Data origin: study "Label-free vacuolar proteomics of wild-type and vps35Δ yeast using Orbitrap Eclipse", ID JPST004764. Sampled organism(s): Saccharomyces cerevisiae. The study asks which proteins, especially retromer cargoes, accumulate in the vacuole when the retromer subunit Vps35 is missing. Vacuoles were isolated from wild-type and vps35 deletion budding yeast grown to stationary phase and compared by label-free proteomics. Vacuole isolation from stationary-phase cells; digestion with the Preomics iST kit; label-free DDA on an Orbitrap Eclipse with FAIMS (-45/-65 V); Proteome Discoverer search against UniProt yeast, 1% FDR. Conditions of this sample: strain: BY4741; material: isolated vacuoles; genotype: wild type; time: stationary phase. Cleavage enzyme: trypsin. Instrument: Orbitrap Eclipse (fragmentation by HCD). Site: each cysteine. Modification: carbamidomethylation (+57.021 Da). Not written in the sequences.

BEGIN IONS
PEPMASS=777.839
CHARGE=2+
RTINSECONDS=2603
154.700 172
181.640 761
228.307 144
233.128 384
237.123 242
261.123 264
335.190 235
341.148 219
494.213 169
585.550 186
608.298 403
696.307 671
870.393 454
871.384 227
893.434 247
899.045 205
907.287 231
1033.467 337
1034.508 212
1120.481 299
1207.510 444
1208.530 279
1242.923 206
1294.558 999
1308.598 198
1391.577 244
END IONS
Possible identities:
1. YPSSSYFDSWSTK	firm
Modifications: none | Elemental formula: C72H95N15O24 | Calculated mass: 1553.6674 Da | Cleavages seen: 8 of 12 | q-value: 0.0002 | Source protein: Meiotic sister chromatid recombination protein 1 (MSC1, Q03104) | Residues: 159-171 | Taxon: Saccharomyces cerevisiae | Specificity: one end was not made by the enzyme | Residues whose order the peaks leave open: F7-D8, S9-W10, S11-K13
Peak annotations:
mz,ion
335.19,y(3) +STK
608.30,y(5) +SW
870.39,y(7) +FD
1033.47,y(8) +Y
1120.48,y(9) +S
1207.51,y(10) +S
1294.56,y(11) +S
1391.58,y(12) +P
696.31,y(12)++
261.12,b(2) +YP
233.13,a(2)